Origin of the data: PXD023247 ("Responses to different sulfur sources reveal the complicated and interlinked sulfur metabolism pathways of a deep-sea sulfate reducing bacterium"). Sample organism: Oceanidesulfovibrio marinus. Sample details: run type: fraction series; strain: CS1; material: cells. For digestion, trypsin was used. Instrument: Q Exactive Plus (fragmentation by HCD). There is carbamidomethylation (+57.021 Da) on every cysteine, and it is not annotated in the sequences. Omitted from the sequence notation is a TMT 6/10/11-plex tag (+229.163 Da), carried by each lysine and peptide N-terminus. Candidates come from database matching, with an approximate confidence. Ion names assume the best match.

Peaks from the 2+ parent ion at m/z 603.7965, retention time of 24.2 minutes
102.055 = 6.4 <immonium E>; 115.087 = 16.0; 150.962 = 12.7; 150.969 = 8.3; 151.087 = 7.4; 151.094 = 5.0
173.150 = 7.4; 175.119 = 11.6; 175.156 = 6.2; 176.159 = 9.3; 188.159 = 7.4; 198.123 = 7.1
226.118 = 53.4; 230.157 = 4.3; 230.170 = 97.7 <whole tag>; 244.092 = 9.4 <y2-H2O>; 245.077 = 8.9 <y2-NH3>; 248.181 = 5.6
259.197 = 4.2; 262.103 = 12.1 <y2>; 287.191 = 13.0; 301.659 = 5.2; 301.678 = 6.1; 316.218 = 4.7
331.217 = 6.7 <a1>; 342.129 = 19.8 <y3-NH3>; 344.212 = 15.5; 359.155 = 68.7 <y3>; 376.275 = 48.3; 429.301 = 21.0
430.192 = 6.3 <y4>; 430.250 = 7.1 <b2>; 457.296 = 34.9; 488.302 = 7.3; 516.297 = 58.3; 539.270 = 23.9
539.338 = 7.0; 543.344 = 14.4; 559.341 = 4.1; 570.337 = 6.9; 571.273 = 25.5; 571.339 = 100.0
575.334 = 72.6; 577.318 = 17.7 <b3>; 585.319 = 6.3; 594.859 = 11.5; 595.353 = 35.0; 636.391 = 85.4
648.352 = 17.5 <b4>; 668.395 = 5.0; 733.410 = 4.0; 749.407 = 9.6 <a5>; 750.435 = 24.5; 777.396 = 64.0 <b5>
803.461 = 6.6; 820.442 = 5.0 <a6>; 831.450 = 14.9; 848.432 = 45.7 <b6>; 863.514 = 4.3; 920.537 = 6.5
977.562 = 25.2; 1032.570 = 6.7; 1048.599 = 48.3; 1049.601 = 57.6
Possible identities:
- EAFAEAPQD, 99%
Mods: only the fixed ones; Chemical formula: C50[13C]4H80N11[15N]O19; Calculated mass: 1205.5767 Da; Precursor error: +1.4 ppm; Backbone bonds with an ion: 6 of 8; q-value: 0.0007; Protein: DUF4198 domain-containing protein (DQK91_18590, A0A6P1ZCS2); Taxon: Oceanidesulfovibrio marinus; Precursor neutral mass: 1205.578 Da; Specificity: one end was not made by the enzyme